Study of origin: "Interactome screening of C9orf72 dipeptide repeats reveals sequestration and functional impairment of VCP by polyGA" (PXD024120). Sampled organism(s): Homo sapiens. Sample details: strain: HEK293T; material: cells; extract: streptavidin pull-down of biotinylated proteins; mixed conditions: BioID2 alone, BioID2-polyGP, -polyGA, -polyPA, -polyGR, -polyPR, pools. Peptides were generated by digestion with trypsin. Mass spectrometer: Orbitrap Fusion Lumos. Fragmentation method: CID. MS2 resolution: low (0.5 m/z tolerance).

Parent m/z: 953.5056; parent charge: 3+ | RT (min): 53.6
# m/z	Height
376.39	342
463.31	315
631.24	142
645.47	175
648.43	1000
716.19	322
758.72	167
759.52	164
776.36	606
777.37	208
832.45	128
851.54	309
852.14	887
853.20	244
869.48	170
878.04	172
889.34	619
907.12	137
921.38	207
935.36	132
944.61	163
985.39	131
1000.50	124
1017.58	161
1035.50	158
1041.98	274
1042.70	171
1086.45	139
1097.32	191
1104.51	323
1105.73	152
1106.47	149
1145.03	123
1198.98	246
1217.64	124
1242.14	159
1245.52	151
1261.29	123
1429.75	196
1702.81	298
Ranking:
* SQGLSQLYHNQSQGLLSQLQGQSK(tmt): 0.90
Modifications: a TMT 6/10/11-plex tag on K24
Mass error: +2.3 ppm
Intensity explained: 60%
Bond coverage: 10 of 23
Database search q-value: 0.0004
Organism: Homo sapiens
Neutral mass: 2857.495 Da
Peaks accounted for: 376.39: y1 | 463.31: y2 | 631.24: y4-NH3 | 648.43: y4 | 716.19: y17(3+) | 758.72: y12(2+) | 776.36: y5 | 777.37: y5 iso1 | 878.04: b16(2+) | 889.34: y6 | 921.38: b17(2+) | 985.39: b18(2+) | 1000.50: y7-NH3 | 1017.58: y7 | 1041.98: b19(2+) | 1097.32: b20-H2O(2+) | 1104.51: y8 | 1106.47: b20(2+) | 1198.98: b22(2+) | 1217.64: y9 | 1242.14: b23(2+)